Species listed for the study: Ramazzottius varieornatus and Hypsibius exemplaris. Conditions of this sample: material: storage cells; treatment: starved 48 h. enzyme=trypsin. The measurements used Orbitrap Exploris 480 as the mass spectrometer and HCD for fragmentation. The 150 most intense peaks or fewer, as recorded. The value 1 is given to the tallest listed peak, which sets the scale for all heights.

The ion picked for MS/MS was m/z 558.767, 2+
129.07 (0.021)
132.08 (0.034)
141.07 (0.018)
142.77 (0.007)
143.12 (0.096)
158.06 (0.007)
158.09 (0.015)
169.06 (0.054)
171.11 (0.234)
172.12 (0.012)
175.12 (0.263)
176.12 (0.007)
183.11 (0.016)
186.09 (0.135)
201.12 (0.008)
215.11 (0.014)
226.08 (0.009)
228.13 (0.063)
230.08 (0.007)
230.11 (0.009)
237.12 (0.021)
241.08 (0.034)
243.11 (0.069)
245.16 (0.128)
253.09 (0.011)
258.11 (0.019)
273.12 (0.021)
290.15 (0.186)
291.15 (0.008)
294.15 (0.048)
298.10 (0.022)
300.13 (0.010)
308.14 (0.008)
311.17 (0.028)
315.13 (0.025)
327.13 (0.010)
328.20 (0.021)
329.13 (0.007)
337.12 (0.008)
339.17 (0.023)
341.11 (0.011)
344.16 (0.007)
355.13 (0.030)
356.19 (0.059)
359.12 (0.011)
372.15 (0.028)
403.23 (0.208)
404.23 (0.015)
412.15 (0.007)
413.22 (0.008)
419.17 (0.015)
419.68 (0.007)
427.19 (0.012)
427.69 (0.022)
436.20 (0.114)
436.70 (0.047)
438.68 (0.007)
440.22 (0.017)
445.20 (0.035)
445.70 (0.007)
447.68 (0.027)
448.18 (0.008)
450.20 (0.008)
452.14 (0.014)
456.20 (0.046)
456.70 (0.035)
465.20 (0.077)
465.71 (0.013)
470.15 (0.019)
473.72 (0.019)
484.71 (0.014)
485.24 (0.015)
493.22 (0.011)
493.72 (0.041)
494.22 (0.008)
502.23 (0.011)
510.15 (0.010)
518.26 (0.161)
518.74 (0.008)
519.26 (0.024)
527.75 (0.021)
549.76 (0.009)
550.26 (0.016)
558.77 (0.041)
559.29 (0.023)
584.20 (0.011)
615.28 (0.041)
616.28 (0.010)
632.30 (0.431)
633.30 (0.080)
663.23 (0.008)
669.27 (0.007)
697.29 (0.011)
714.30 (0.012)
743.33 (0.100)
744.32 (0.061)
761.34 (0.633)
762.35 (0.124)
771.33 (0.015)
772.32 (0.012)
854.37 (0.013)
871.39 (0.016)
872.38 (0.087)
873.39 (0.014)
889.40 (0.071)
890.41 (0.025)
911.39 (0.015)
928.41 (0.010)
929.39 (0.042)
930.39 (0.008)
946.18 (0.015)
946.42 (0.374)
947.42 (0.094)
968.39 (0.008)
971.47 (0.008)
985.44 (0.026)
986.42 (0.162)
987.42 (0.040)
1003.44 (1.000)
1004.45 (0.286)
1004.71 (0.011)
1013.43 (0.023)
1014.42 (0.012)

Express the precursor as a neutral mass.
Using (m/z − 1.00728) × 2, the mass is 1115.519 Da.

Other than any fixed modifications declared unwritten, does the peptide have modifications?
No modifications to list.

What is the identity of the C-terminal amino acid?
R, that is, arginine.

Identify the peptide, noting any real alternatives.
LGGQENDIDR (prob. 0.99)

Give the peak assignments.
143.12 a2 | 158.09 y1-NH3 | 171.11 b2 | 172.12 b2 isotope | 175.12 y1 | 176.12 y1 isotope | 186.09 int(GQ) | 228.13 b3 | 230.08 int(ND) | 230.11 int(QE-CO) | 243.11 int(GGQ) | 258.11 int(QE) | 273.12 y2-NH3 | 290.15 y2 | 291.15 y2 isotope | 308.14 y5-NH3^2+ | 315.13 int(GQE) | 328.20 a4 | 339.17 b4-NH3 | 341.11 int(END-H2O) | 356.19 b4 | 359.12 int(END) | 372.15 int(QEN) | 403.23 y3 | 404.23 y3 isotope | 436.20 y7-H2O^2+ | 445.20 y7^2+ | 465.20 y8-NH3^2+ | 465.71 y8-NH3^2+ isotope | 473.72 y8^2+ | 485.24 b5 | 493.22 y9-H2O^2+ | 493.72 y9-NH3^2+ | 502.23 y9^2+ | 518.26 y4 | 519.26 y4 isotope | 549.76 parent-H2O^2+ | 550.26 parent-NH3^2+ | 558.77 parent^2+ | 615.28 y5-NH3 | 616.28 y5-NH3 isotope | 632.30 y5 | 633.30 y5 isotope | 714.30 b7 | 743.33 y6-H2O | 744.32 y6-NH3 | 761.34 y6 | 762.35 y6 isotope | 871.39 y7-H2O | 872.38 y7-NH3 | 873.39 y7-NH3 isotope | 889.40 y7 | 890.41 y7 isotope | 928.41 y8-H2O | 929.39 y8-NH3 | 930.39 y8-NH3 isotope | 946.42 y8 | 947.42 y8 isotope | 985.44 y9-H2O | 986.42 y9-NH3 | 987.42 y9-NH3 isotope | 1003.44 y9 | 1004.45 y9 isotope

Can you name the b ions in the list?
b2, b3, b4, b5 and b7.

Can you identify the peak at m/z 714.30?
m/z 714.30 corresponds to b7, i.e. the first 7 residues (LGGQEND), charge 1+.

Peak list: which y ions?
y1, y2, y3, y4, y5, y6, y7, y8 and y9.